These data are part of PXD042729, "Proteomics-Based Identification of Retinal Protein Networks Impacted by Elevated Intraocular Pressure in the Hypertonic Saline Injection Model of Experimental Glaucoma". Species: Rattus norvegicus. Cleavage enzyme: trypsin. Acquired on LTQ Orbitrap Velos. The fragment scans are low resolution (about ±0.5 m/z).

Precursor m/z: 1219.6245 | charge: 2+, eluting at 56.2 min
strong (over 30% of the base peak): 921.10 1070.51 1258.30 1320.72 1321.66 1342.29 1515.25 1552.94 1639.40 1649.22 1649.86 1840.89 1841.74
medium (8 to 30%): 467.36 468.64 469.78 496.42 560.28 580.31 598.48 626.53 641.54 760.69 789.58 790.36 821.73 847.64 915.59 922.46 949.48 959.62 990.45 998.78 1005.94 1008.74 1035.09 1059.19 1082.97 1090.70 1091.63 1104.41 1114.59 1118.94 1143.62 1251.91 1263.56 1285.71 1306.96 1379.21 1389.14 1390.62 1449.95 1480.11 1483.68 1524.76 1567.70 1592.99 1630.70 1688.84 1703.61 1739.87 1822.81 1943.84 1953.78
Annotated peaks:
ion	m/z
y18	1840.89
y14	1320.72
b17	1649.86
y18^2	921.10
y14 13C	1321.66
y10	959.62
b16	1592.99
b7-H2O	580.31
y16	1630.70
a11	1090.70
y15	1483.68
b7	598.48
b11	1118.94
y13	1263.56
b18-H2O	1688.84
b6-H2O	467.36
y8	789.58
Best match: GLSGLGIPLFYGSGC[Carbamidomethyl]LGGPAGFQGR
Estimated probability: 0.90
PTMs: carbamidomethylation on C15 | Chemical formula: C110H168N30O31S | Calculated monoisotopic mass: 2437.2213 Da | Bond coverage: 8 of 24 | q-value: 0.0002 | Protein match: Sterile alpha motif domain containing 7 (Samd7, D4A5C9) | Protein positions: 122-146 | Taxon: Rattus norvegicus